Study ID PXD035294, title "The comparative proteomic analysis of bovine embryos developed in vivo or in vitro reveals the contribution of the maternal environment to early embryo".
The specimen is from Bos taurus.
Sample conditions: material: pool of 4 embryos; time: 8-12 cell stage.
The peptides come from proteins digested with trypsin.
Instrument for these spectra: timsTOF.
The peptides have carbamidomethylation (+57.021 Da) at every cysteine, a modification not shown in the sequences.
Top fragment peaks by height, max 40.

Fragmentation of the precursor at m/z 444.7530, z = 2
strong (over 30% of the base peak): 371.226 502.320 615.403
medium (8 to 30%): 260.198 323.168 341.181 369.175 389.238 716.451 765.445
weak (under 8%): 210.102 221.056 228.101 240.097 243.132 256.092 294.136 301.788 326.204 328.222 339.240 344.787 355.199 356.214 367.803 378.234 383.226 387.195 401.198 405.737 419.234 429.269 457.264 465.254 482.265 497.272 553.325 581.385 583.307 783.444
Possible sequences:
1. DGTILELK, probability 99%
Mods: none
Chemical formula: C39H69N9O14
Mass error: -5.6 ppm
Cleavages seen: 5 of 7
Source protein: Transducin-like enhancer protein 6 (TLE6, A0AAA9ST08)
Organism: Bos taurus
Measured neutral mass: 887.491 Da
Peak identities:
243.13,internal LE
256.09,b3-H2O
260.20,y2
328.22,internal TIL
356.21,internal ILE
369.18,b4-H2O
371.23,y3-H2O
378.23,y7-H2O^2+
389.24,y3
457.26,internal TILE
482.27,b5-H2O
502.32,y4
615.40,y5
716.45,y6